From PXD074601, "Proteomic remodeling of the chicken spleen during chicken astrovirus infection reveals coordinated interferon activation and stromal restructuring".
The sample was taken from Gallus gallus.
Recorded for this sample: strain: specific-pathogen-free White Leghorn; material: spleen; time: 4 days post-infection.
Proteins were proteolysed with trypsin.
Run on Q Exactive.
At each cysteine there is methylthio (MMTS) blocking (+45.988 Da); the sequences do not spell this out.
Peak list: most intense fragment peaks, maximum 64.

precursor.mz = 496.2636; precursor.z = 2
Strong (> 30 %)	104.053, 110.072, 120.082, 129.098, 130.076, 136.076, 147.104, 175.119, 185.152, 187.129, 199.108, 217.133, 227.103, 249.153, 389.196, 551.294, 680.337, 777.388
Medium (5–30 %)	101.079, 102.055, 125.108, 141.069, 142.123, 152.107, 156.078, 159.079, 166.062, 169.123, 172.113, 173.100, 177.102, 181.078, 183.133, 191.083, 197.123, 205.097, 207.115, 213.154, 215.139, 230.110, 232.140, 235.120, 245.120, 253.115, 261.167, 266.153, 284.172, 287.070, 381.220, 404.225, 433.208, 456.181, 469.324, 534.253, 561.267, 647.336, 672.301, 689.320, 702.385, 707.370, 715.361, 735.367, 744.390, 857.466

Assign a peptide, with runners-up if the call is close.
LTPEFTQR
Certainty: high

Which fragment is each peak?
immonium E 102.055 | immonium F 120.082 | y(1) 175.119 | b(2) 215.139 | y(6)++ 389.196 | y(3) 404.225 | y(4) 551.294 | y(5) 680.337 | y(6) 777.388